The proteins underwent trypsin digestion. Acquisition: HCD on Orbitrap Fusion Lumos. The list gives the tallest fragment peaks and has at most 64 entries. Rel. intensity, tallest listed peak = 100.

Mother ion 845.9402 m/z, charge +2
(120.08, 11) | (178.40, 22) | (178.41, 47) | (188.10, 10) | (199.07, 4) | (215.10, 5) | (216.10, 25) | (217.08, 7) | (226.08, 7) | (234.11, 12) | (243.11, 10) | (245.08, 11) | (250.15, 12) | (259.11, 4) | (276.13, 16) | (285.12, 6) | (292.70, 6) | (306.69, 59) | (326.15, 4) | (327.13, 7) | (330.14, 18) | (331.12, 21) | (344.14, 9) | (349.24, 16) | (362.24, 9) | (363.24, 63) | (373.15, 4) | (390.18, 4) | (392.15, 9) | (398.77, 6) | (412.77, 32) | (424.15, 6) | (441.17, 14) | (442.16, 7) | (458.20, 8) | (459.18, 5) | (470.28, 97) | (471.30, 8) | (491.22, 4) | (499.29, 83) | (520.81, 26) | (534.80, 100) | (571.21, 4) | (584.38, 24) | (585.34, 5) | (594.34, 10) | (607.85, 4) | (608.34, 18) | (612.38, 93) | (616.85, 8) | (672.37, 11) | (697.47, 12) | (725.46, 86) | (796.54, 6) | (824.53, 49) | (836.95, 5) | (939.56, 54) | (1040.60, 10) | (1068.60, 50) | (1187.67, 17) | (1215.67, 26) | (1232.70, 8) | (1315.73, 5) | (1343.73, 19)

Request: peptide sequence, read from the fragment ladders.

From precursor m/z 845.9402 and charge 2+, the neutral mass comes to 1689.866 Da.

b ions read from the N-terminal end; the starting point is a proton (1.007):
b1 362.24: +361.23 = G with the terminal +304.21
b2 499.29: +137.05 = H
b3 612.38: +113.09 = L/I
b4 725.46: +113.08 = L/I
b5 824.53: +99.07 = V
b6 939.56: +115.03 = D
b7 1068.60: +129.04 = E
b8 1215.67: +147.07 = F
b9 1343.73: +128.06 = Q
Between the last b ion and the whole peptide (MH+ - H2O): 329.13 = a gap of unknown composition

Partial sequence: [TMTpro]-GHLLVDEFQ[gap 329.13]. Each L may be isoleucine.

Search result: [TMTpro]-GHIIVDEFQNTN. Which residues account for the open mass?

The gap of 329.13 is NTN, calculated 329.134.
Peptide mass: 1689.865 Da (calculated).

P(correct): 99%
Ions assigned: 120.08 -> Imm-F; 215.10 -> int(VD); 216.10 -> y2-H2O; 217.08 -> y2-NH3; 234.11 -> y2; 243.11 -> int(QN); 245.08 -> int(DE); 276.13 -> int(FQ); 330.14 -> y3-H2O; 331.12 -> y3-NH3; 344.14 -> int(VDE); 362.24 -> b1; 390.18 -> int(FQN); 392.15 -> int(DEF); 458.20 -> y4-H2O; 459.18 -> y4-NH3; 470.28 -> b6++; 471.30 -> a2; 491.22 -> int(VDEF); 499.29 -> b2; 534.80 -> b7++; 584.38 -> a3; 608.34 -> b8++; 612.38 -> b3; 672.37 -> b9++; 697.47 -> a4; 725.46 -> b4; 796.54 -> a5; 824.53 -> b5; 939.56 -> b6; 1040.60 -> a7; 1068.60 -> b7; 1187.67 -> a8; 1215.67 -> b8; 1315.73 -> a9; 1343.73 -> b9